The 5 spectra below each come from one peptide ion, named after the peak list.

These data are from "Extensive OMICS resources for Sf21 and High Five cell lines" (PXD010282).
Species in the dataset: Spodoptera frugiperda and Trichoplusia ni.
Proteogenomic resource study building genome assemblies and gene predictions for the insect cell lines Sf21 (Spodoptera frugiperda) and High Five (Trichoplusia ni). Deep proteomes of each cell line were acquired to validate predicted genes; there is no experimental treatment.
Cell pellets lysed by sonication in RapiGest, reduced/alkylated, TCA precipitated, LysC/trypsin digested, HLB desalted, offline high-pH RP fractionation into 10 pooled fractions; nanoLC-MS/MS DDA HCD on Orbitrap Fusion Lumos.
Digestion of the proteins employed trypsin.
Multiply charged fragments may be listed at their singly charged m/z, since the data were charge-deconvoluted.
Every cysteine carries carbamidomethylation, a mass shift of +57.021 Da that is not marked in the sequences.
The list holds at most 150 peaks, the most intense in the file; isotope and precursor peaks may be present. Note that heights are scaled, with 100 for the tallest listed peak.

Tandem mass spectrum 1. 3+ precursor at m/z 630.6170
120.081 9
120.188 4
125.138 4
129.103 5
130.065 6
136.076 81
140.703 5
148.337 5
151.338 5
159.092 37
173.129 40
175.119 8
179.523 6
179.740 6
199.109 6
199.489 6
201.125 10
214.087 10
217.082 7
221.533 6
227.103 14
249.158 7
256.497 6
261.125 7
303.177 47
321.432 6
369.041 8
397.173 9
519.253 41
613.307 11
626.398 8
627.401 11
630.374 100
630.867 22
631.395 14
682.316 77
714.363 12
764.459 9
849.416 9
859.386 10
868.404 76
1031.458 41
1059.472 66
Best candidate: EGIDPSPYYWYTDQR
Estimated probability: 90%
Theoretical neutral mass: 1888.8268 Da
Mass error: +1.3 ppm
Annotation:
m/z 136.076: imm. Y
m/z 682.316: y5
m/z 303.177: y2
m/z 1031.458: y7
m/z 519.253: y4
m/z 159.092: imm. W
m/z 859.386: b8
m/z 397.173: b4-18
m/z 175.119: y1
m/z 261.125: int(PY)
m/z 217.082: int(TD)

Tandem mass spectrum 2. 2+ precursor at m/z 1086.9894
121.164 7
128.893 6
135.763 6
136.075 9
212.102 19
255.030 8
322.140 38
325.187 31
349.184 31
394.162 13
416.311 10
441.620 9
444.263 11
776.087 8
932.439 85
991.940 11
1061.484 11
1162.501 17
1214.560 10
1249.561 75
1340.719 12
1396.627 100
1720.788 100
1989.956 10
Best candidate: YGTMPNLFSTEPEELDSSR
Estimated probability: 90%
Theoretical neutral mass: 2171.9681 Da
Mass error: -1.8 ppm
Annotation:
m/z 1396.627: y12
m/z 1720.788: y15
m/z 932.439: y8
m/z 1249.561: y11
m/z 322.140: b3
m/z 349.184: y3
m/z 325.187: int(PNL)
m/z 212.102: int(PN)
m/z 1162.501: y10
m/z 1061.484: y9
m/z 136.075: imm. Y

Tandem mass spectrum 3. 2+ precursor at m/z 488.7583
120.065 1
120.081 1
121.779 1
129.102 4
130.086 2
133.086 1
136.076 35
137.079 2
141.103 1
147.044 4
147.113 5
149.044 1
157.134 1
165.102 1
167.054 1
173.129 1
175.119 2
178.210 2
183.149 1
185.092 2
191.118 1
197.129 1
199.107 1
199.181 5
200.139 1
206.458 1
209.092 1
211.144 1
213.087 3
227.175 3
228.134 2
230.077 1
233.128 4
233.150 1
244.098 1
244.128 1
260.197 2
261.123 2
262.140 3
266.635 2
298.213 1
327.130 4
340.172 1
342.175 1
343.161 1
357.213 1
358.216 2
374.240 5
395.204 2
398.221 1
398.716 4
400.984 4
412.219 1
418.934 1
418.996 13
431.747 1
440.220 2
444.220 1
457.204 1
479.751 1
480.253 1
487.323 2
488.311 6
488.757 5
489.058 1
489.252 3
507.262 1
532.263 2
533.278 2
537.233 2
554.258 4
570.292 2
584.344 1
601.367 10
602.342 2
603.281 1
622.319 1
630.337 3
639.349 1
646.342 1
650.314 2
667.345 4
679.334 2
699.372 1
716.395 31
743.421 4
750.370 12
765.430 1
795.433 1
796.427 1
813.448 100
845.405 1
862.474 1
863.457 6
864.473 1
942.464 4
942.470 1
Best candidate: YPDNLNLK
Estimated probability: 99%
Theoretical neutral mass: 975.5025 Da
Mass error: -0.5 ppm
Annotation:
m/z 813.448: y7
m/z 136.076: imm. Y
m/z 716.395: y6
m/z 601.367: y5
m/z 488.757: p^2
m/z 147.113: y1
m/z 374.240: y3
m/z 129.102: y1-18
m/z 554.258: int(PDNLN)
m/z 233.128: a2
m/z 327.130: int(PDN)
m/z 398.716: y7-17^2
m/z 667.345: int(PDNLNL)
m/z 213.087: int(PD)
m/z 260.197: y2
m/z 130.086: y1-17
m/z 185.092: int(PD-28)
m/z 261.123: b2
m/z 137.079: imm. Y iso1
m/z 228.134: int(NL)
m/z 457.204: int(DNLN)
m/z 699.372: y6-17
m/z 343.161: int(DNL)
m/z 357.213: y3-17
m/z 796.427: y7-17
m/z 584.344: y5-17
m/z 230.077: int(DN)
m/z 398.221: y7-18^2
m/z 342.175: int(NLN)
m/z 795.433: y7-18
m/z 480.253: p-18^2 iso1
m/z 200.139: int(NL-28)
m/z 479.751: p-18^2
m/z 603.281: b5

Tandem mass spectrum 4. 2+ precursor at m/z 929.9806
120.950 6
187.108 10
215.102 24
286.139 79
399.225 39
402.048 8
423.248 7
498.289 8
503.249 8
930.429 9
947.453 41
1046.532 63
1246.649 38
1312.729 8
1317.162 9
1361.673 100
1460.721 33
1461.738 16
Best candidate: DVALVDTVVEQDTLWR
Estimated probability: 90%
Theoretical neutral mass: 1857.9472 Da
Mass error: -0.3 ppm
Annotation:
m/z 1361.673: y11
m/z 286.139: b3
m/z 1046.532: y8
m/z 947.453: y7
m/z 399.225: b4
m/z 1246.649: y10
m/z 1460.721: y12
m/z 215.102: b2
m/z 187.108: a2
m/z 498.289: b5

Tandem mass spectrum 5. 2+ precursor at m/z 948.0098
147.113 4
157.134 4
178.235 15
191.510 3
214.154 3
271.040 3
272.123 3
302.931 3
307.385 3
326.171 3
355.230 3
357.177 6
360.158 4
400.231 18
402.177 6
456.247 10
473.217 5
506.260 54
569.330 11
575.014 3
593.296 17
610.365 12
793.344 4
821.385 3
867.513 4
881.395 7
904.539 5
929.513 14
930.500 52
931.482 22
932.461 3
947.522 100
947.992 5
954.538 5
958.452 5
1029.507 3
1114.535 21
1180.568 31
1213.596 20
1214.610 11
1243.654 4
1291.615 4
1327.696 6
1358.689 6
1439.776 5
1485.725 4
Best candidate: ALGDVLIVGVHTDEEISK
Estimated probability: 90%
Theoretical neutral mass: 1894.0048 Da
Mass error: +0.2 ppm
Annotation:
m/z 1114.535: y10
m/z 1213.596: y11
m/z 569.330: b6
m/z 456.247: b5
m/z 357.177: b4
m/z 958.452: y8
m/z 1439.776: y13
m/z 147.113: y1
m/z 157.134: a2
m/z 821.385: y7
m/z 272.123: int(GDV)
m/z 214.154: a3